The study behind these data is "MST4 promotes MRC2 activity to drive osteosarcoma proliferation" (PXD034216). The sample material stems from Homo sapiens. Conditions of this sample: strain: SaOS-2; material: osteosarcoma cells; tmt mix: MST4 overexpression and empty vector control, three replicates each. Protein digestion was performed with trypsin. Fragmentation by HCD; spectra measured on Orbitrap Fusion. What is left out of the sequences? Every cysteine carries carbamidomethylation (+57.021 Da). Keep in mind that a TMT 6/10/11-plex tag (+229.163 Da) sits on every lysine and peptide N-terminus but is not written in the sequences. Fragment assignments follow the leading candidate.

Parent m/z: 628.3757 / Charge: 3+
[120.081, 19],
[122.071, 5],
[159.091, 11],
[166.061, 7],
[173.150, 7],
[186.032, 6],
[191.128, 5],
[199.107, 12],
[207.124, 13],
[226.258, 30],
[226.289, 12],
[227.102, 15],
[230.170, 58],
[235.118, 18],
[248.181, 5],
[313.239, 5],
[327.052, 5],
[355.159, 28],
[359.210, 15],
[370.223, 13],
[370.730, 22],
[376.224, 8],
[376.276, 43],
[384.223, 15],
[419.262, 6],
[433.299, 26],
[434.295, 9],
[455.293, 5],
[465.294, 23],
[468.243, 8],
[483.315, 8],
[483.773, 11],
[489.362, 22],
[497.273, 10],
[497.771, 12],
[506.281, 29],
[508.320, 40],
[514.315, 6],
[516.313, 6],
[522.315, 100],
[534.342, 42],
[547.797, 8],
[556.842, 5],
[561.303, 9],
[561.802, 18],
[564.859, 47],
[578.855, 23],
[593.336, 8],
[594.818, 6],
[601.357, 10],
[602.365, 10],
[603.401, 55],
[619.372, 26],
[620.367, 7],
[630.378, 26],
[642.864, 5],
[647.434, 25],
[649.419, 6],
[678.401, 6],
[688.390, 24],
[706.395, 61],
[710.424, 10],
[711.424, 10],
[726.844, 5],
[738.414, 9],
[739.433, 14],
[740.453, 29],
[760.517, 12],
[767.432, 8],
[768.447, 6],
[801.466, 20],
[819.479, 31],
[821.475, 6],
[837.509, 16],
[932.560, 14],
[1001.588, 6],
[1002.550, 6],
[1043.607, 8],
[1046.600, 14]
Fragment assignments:
| m/z | ion |
|---|---|
| 120.081 | imm(F) |
| 230.170 | tag ion |
| 359.210 | b1 |
| 370.730 | y4++ |
| 376.276 | y1 |
| 419.262 | y5++ |
| 489.362 | y2 |
| 506.281 | b2 |
| 601.357 | b3-H2O |
| 603.401 | y3 |
| 619.372 | b3 |
| 678.401 | a4 |
| 688.390 | b4-H2O |
| 706.395 | b4 |
| 740.453 | y4 |
| 801.466 | b5-H2O |
| 819.479 | b5 |
| 837.509 | y5 |
| 932.560 | b6 |
| 1046.600 | b7 |
What it could be:
1. EFISIINPHNLK (0.99)
Mods: only the fixed ones
Calculated monoisotopic mass: 1882.1082 Da
Mass error: -1.6 ppm
Bonds covered: 11 of 11
Source protein: Microtubule-actin cross-linking factor 1, isoforms 1/2/3/4/5 (MACF1, Q9UPN3)
Protein positions: 2868-2879
Protein's organism: Homo sapiens
Neutral mass: 1882.105 Da